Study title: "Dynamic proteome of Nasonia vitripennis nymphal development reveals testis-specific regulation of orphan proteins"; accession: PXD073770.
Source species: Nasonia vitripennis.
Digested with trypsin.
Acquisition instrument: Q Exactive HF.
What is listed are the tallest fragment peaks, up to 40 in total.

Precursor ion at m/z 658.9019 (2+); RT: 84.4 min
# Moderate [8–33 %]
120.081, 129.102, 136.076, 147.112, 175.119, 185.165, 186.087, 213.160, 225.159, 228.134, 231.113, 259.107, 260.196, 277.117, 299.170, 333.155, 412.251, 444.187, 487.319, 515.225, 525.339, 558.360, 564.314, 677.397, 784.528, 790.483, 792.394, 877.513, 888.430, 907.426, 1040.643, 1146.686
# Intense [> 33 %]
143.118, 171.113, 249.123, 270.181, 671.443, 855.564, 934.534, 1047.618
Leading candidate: AVVLGSLLFIER - 0.99
Modified residues: none; Calculated mass: 1315.7864 Da; Precursor error: +2.2 ppm; Backbone bonds with an ion: 8 of 11; Species: Nasonia vitripennis
Peak labels: {"120.081": "immonium F", "143.118": "a2", "171.113": "b2", "175.119": "y1", "185.165": "int. VL-CO", "213.160": "int. VL", "270.181": "b3", "564.314": "y4", "677.397": "y5", "790.483": "y6", "877.513": "y7", "934.534": "y8", "1047.618": "y9", "1146.686": "y10"}